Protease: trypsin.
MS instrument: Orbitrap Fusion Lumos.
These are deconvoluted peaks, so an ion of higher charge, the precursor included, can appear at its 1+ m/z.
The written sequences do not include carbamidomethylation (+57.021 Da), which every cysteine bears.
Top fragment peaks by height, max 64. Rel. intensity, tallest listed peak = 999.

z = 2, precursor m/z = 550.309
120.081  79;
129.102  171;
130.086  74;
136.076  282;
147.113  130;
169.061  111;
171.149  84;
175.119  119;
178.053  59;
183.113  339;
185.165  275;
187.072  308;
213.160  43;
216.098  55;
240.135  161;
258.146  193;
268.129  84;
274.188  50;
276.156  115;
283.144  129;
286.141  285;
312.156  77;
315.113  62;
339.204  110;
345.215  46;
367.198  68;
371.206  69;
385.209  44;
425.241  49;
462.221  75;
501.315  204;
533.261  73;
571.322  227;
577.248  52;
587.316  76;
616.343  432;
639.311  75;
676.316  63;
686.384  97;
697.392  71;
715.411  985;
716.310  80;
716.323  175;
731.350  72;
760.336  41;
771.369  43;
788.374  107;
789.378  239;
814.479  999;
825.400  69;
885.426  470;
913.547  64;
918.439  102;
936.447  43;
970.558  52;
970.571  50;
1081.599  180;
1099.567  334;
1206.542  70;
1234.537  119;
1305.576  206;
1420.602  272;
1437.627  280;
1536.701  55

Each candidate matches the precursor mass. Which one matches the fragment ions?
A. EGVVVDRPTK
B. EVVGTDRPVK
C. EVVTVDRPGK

A, sequence EGVVVDRPTK.

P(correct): 99%
Ions assigned: 129.10 [y1-H2O], 130.09 [y1-NH3], 147.11 [y1], 169.06 [b2-H2O], 187.07 [b2], 258.15 [a3], 268.13 [b3-H2O], 286.14 [b3], 345.22 [y3], 367.20 [b4-H2O], 371.21 [internal VDR], 385.21 [b4], 501.32 [y4], 616.34 [y5], 715.41 [y6], 814.48 [y7], 913.55 [y8], 970.57 [y9]